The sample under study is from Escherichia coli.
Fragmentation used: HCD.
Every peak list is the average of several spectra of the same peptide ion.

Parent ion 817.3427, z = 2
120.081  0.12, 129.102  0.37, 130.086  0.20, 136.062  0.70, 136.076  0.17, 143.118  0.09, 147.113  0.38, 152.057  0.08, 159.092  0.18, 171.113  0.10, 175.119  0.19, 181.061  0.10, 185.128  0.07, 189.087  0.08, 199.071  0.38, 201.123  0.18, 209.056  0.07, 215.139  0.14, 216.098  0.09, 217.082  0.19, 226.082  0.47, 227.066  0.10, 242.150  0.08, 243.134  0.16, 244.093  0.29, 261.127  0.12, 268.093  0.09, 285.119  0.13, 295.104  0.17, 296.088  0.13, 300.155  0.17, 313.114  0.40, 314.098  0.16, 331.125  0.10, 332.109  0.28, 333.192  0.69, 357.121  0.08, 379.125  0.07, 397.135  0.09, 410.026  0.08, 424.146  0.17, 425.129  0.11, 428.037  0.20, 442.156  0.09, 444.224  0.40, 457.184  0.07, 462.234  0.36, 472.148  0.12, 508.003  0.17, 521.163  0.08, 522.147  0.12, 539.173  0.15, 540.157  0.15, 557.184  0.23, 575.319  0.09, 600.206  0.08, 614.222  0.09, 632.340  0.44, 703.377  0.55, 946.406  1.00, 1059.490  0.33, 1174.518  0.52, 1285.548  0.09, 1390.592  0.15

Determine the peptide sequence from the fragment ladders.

The precursor at m/z 817.3427 with charge 2+ has a neutral mass of 1632.671 Da.

The y ions, taken from the C-terminus, build up from water plus a proton (19.018):
y1 147.113: +128.095 = K
y2 333.192: +186.079 = W
y3 462.234: +129.042 = E
y4 575.319: +113.085 = L/I
y5 632.340: +57.021 = G
y6 703.377: +71.037 = A
y7 946.406: +243.029 = Y(+79.97)
y8 1059.490: +113.084 = L/I
y9 1174.518: +115.028 = D
y11 1390.592: +216.074 = a gap, perhaps C + L/I, or D + T, or E + S
The last y ion falls 243.09 short of MH+, which corresponds to a gap, perhaps D + Q, or E + N, or G + W

Series: b; read from: N-terminus; start: a proton (1.007):
b2 244.093: +243.086 = a gap, perhaps D + Q, or E + N, or G + W
b3 331.125: +87.032 = S

The complement of y 1174.518 lies 129.04 from b 331.125: E

From these steps alone: [gap 243.086]SEDLY[Phospho]AGLEWK. L = Leu or Ile.

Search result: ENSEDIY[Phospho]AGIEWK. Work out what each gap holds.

- EN: calculated 243.086, observed 243.086
The peptide's calculated mass is 1632.671 Da.

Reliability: high
Matched peaks: 129.102 = y1-H2O | 130.086 = y1-NH3 | 136.076 = immonium Y | 143.118 = internal-GI-CO | 147.113 = y1 | 159.092 = immonium W | 171.113 = internal-GI | 189.087 = internal-SE-CO | 199.071 = internal-SE-H2O | 215.139 = internal-IE-CO | 216.098 = a2 | 217.082 = internal-SE | 226.082 = b2-H2O | 227.066 = b2-NH3 | 242.150 = internal-AGI | 243.134 = internal-IE | 244.093 = b2 | 300.155 = internal-GIE | 313.114 = b3-H2O | 314.098 = b3-NH3 | 331.125 = b3 | 332.109 = internal-SED | 333.192 = y2 | 357.121 = internal-IY[Phospho] | 442.156 = b4-H2O | 444.224 = y3-H2O | 462.234 = y3 | 472.148 = internal-DIY[Phospho] | 557.184 = b5-H2O | 575.319 = y4 | 632.340 = y5 | 703.377 = y6 | 946.406 = y7 | 1059.490 = y8 | 1174.518 = y9 | 1285.548 = y10-H2O | 1390.592 = y11